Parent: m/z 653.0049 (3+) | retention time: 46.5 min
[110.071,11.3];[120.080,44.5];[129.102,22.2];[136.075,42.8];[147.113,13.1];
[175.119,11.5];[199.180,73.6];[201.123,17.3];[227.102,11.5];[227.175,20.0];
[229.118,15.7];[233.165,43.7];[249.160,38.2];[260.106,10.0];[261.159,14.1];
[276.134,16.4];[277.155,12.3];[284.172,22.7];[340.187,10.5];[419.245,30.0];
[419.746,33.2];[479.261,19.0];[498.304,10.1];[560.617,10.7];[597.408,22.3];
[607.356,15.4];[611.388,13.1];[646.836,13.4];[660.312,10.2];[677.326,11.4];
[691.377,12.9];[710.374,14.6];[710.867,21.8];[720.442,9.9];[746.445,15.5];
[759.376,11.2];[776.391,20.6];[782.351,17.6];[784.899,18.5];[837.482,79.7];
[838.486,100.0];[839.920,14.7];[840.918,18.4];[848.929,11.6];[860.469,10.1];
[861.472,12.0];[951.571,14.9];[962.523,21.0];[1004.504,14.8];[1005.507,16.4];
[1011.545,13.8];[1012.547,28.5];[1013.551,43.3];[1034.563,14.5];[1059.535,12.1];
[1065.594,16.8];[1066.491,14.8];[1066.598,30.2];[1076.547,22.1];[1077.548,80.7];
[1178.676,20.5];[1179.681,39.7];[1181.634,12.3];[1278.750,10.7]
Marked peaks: 120.080 -> immonium F, 233.165 -> a2, 129.102 -> y1-H2O, 710.867 -> y12-NH3 2+, 479.261 -> y4, 784.899 -> y13 2+, 607.356 -> y5, 839.920 -> y14-H2O 2+, 710.374 -> y12-H2O 2+, 1034.563 -> y9, 261.159 -> b2, 646.836 -> y11-NH3 2+, 147.113 -> y1, 1181.634 -> y10, 848.929 -> y14 2+, 759.376 -> b13-H2O 2+, 720.442 -> y6
ID: LFQMQQFDQALKGFQK - secure, 99%
Mods: none; Theoretical neutral mass: 1955.9928 Da; Mass error: +0.1 ppm; Intensity explained: 22%; Bond coverage: 8 of 15; Precursor neutral mass: 1955.993 Da; Residues whose order the peaks leave open: L1-F2, M4-Q6, D8-A10, G13-Q15
Probable second peptide in the scan: IYGQNTVIDIPELTLHK/3 at m/z 652.03, with 277.155 -> b2, 284.172 -> y2, 498.304 -> y4, 611.388 -> y5, 677.326 -> b6, 776.391 -> b7, 837.482 -> y7, 1004.504 -> b9, 1065.594 -> y9, 1178.676 -> y10

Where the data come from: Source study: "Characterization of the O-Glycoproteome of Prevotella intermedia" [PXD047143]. The specimen is from Prevotella intermedia ATCC 25611 = DSM 20706. Conditions of this sample: strain: ATCC 25611. Digested with trypsin. Instrument = Orbitrap Fusion Lumos.